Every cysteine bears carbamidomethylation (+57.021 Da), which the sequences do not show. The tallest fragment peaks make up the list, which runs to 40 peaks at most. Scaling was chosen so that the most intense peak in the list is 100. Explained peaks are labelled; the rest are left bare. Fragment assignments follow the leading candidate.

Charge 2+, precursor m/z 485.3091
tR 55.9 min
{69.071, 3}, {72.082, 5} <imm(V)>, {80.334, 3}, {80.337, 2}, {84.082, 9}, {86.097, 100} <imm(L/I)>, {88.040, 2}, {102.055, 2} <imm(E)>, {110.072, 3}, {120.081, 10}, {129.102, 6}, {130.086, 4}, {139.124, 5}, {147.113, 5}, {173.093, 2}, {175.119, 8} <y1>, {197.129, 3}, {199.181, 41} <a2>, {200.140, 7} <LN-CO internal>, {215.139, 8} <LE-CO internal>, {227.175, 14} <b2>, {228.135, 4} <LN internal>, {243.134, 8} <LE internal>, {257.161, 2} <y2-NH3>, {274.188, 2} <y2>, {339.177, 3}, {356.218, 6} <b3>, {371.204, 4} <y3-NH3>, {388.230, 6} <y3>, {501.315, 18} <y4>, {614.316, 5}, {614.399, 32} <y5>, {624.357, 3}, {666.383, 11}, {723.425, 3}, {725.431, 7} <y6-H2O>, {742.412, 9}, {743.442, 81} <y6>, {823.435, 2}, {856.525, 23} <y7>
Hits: {"ILEILNVR": "confident"}
Modifications: none
Precursor mass error: +1.8 ppm
Intensity explained: 80%
Cleavages seen: 7 of 7
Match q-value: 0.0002

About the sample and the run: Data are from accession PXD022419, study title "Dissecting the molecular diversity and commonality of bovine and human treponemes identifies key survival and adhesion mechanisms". Digestion protease: trypsin. Measured on Q Exactive.